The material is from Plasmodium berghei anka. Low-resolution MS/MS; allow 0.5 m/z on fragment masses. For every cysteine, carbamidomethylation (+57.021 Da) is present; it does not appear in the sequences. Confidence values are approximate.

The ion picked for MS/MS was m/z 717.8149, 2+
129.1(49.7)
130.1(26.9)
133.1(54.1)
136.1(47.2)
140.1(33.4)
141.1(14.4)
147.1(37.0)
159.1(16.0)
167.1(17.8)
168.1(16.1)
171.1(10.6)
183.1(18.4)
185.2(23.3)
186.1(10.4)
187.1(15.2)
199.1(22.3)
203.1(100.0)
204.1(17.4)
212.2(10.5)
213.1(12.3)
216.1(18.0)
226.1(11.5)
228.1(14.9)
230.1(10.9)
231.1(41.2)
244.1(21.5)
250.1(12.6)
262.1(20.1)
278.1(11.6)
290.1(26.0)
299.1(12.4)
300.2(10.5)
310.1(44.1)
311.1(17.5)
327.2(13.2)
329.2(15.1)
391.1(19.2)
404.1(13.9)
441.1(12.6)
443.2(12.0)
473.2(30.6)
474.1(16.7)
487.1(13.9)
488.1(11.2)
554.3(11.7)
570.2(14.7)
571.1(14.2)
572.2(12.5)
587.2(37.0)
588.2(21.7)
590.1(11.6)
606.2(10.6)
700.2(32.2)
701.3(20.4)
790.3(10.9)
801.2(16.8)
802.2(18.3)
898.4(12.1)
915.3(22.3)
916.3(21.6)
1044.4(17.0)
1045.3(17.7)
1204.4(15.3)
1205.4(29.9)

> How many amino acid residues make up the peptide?
11 residues.

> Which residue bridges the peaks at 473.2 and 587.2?
Subtraction gives 114.0, which matches the residue mass of asparagine (N) (114.0).

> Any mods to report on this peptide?
Nope.

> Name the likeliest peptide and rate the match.
TECENTLNYYK, probability 0.99

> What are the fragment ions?
- 147.1: y1
- 310.1: y2
- 473.2: y3
- 587.2: y4
- 700.2: y5
- 801.2: y6
- 915.3: y7
- 1044.4: y8
- 1204.4: y9
- 231.1: b2
- 391.1: b3
- 129.1: y1-H2O
- 570.2: y4-NH3
- 898.4: y7-NH3
- 213.1: b2-H2O
- 203.1: a2
- 136.1: immonium Y

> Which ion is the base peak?
The m/z 203.1 peak is a2, meaning the first 2 residues (TE), charge 1+, minus CO.